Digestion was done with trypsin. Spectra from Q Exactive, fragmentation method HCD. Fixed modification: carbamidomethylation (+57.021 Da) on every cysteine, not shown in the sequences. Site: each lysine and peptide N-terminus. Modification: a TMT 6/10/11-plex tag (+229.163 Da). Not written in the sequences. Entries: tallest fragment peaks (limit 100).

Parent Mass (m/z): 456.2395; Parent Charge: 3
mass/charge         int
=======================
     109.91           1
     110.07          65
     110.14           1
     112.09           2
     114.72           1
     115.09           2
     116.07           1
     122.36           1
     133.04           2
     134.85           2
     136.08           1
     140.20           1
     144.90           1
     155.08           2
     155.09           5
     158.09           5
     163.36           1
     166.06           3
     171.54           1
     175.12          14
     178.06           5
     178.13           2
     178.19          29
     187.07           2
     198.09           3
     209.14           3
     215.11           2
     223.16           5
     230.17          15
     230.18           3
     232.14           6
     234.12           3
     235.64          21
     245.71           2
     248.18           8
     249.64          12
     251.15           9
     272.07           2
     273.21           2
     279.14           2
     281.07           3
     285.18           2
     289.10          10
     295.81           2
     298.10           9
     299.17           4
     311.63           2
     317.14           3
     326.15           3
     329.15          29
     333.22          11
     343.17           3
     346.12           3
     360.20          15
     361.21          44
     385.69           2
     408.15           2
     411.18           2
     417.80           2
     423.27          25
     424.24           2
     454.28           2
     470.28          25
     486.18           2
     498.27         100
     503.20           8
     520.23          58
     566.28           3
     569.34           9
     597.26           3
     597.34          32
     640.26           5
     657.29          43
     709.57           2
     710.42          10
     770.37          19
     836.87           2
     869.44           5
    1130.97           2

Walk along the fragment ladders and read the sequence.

The precursor appears at m/z 456.2395 with charge 3+; its neutral mass is 1365.697 Da.

Reading the y ions from the C-terminus, with water plus a proton (19.018) as the start:
y1 175.12: +156.10 = R
y2 232.14: +57.02 = G
y3 360.20: +128.06 = Q
y4 520.23: +160.03 = C(+57.02)
y5 657.29: +137.06 = H
y6 770.37: +113.08 = L/I
y7 869.44: +99.07 = V
From the last y ion up to MH+: 497.26 = maybe H + M, after taking off the terminal +229.16; order not shown

b-ion ladder, read starting at the N-terminus, from a single proton (1.007):
b1 361.21: +360.20 = M with the terminal +229.16
b2 498.27: +137.06 = H
b3 597.34: +99.07 = V
b4 710.42: +113.08 = L/I

The peptide comes out as MHVLHCQGR, calculated mass 1365.696 Da. Telling L from I takes more than these masses.

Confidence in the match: 0.99
Matched peaks: 498.27 b2, 110.07 imm H, 520.23 y4, 361.21 b1, 657.29 y5, 597.34 b3, 329.15 y5++, 470.28 a2, 770.37 y6, 230.17 intact tag, 360.20 y3, 175.12 y1, 249.64 b2++, 333.22 a1, 710.42 b4, 289.10 internal-CQ, 569.34 a3, 298.10 internal-HC, 251.15 internal-LH, 503.20 y4-NH3, 232.14 y2, 158.09 y1-NH3, 640.26 y5-NH3, 869.44 y7, 223.16 internal-LH-CO, 299.17 b3++, 343.17 y3-NH3, 346.12 internal-CQG, 411.18 internal-LHC, 385.69 y6++, 215.11 y2-NH3, 424.24 b5++, 133.04 imm C(cam), 112.09 imm R-NH3